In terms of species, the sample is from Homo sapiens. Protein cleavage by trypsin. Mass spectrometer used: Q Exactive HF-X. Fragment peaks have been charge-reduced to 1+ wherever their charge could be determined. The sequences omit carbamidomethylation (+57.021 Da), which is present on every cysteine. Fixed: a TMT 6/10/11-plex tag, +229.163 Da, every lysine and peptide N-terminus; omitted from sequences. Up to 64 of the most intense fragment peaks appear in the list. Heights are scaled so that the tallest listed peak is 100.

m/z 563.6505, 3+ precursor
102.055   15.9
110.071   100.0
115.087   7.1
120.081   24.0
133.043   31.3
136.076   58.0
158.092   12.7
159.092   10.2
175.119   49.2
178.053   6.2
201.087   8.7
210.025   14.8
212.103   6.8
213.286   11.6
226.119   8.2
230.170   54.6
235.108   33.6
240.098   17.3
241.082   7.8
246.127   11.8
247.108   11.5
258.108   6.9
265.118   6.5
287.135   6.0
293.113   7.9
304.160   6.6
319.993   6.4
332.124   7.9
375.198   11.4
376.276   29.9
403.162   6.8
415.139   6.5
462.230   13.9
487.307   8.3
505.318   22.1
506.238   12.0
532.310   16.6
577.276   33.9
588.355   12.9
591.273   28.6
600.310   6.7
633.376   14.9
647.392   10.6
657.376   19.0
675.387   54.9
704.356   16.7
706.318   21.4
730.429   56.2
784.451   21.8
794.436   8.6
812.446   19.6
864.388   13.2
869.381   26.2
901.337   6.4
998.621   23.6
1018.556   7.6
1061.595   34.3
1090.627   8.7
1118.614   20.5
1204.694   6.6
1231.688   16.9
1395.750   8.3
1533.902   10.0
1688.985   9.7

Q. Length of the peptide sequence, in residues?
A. Its length is 11 residues.

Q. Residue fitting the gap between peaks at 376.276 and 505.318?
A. With a residue mass of 129.043, glutamate (E) matches the gap of 129.042.

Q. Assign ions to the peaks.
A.
imm H: 110.071
y4: 730.429
b5: 675.387
tag ion: 230.170
y1: 376.276
imm F: 120.081
y2: 505.318
a6: 784.451
b6: 812.446
b5-H2O: 657.376
imm E: 102.055
y3: 633.376
b4: 588.355
a5: 647.392
b6-H2O: 794.436
b3: 487.307

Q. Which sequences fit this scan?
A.
* LGSTSHFPQEK	almost certain, 99%